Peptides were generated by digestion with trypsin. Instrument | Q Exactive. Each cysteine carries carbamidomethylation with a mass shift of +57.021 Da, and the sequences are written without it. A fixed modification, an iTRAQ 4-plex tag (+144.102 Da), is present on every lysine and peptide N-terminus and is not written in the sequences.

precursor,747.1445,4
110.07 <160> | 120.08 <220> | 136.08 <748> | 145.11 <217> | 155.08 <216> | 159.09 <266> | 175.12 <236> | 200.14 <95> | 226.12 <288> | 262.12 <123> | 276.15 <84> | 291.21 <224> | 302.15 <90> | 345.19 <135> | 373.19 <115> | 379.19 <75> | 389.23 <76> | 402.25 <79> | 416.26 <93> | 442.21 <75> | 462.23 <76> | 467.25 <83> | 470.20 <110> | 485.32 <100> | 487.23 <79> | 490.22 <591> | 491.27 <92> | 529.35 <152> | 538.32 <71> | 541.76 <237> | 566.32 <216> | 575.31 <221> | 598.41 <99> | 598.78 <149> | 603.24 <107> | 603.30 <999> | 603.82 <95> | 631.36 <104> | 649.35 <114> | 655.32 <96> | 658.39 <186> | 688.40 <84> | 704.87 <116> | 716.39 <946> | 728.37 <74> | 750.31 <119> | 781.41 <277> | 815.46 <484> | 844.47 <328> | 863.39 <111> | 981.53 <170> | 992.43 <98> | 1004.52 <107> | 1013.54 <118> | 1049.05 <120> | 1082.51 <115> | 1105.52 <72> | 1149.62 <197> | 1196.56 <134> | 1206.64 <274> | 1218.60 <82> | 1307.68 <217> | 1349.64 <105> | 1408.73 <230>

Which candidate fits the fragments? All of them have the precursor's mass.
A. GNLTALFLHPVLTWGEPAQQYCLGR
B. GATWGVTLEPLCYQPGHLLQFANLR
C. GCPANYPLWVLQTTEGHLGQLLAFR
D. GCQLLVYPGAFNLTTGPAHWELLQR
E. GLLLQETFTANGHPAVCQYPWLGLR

Answer: D
Matched b and y ions by option: 1 for A, 3 for B, 1 for C, 19 for D and 1 for E.

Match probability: 0.99
Explained peaks: 110.07 imm H | 120.08 imm F | 136.08 imm Y | 145.11 cleaved tag | 155.08 int(PG) | 159.09 imm W | 175.12 y1 | 226.12 int(PGA) | 262.12 int(FN) | 373.19 int(PGAF) | 416.26 y3 | 462.23 a3 | 487.23 int(PGAFN) | 490.22 b3 | 491.27 y7++ | 529.35 y4 | 575.31 y9++ | 603.30 b4 | 603.82 y10++ | 658.39 y5 | 688.40 a5 | 704.87 y12++ | 716.39 b5 | 815.46 b6 | 844.47 y6 | 981.53 y7 | 1004.52 y18++ | 1149.62 y9 | 1206.64 y10 | 1307.68 y11 | 1408.73 y12